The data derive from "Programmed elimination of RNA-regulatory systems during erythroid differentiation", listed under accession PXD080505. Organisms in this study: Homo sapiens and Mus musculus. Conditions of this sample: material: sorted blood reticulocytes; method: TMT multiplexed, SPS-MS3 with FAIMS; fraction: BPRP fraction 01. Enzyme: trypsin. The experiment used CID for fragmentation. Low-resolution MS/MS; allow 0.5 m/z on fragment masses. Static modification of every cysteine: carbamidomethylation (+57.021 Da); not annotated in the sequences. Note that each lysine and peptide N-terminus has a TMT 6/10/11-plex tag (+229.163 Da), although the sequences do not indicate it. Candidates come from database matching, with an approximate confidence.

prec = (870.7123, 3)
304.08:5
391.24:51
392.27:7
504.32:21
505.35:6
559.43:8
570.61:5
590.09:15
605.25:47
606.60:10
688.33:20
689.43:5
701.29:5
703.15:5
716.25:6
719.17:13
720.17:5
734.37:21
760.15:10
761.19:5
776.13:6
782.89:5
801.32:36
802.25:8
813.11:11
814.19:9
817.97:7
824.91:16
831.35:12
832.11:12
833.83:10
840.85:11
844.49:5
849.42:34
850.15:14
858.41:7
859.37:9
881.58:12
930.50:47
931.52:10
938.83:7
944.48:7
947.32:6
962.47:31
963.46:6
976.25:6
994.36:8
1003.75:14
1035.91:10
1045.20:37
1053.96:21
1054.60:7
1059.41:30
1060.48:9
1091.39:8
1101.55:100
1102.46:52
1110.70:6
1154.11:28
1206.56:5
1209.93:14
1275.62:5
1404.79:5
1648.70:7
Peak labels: 304.08 y2 +ER | 391.24 y3 +S | 504.32 y4 +L | 605.25 y5 +T | 734.37 y6 +E | 849.42 y7 +D | 962.47 y8 +L | 1206.56 y10 +DE | 719.17 y12++ +DD | 840.85 y14++ +ED | 559.43 b3 +AEE | 688.33 b4 +E | 801.32 b5 +L | 930.50 b6 +E | 1059.41 b7 +E | 760.15 b11++ | 1648.70 b12 +E | 824.91 b12++ | 881.58 b13++ +L | 938.83 b14++ +D | 1003.75 b15++ +E | 1053.96 b16++ +T | 1110.70 b17++ +L | 1154.11 b18++ +S | 831.35 y7-H2O | 944.48 y8-H2O | 994.36 b15-H2O++ | 1045.20 b16-H2O++ | 1101.55 b17-H2O++ | 392.27 y3 M+1 | 505.35 y4 M+1 | 689.43 b4 M+1 | 802.25 b5 M+1 | 931.52 b6 M+1 | 963.46 y8 M+1 | 1060.48 b7 M+1
Match: AEEELEEDDDDELDETLSER, probability 0.99
Modifications: only the fixed ones; Molecular formula: C102[13C]4H165N24[15N]O51; Calculated mass: 2609.1191 Da; Share of listed intensity explained: 73%; Bonds covered: 15 of 19; Protein: Mitochondrial import receptor subunit TOM22 homolog (Tomm22, Q9CPQ3); Protein positions: 28-47; Species: Mus musculus; Neutral mass: 2609.115 Da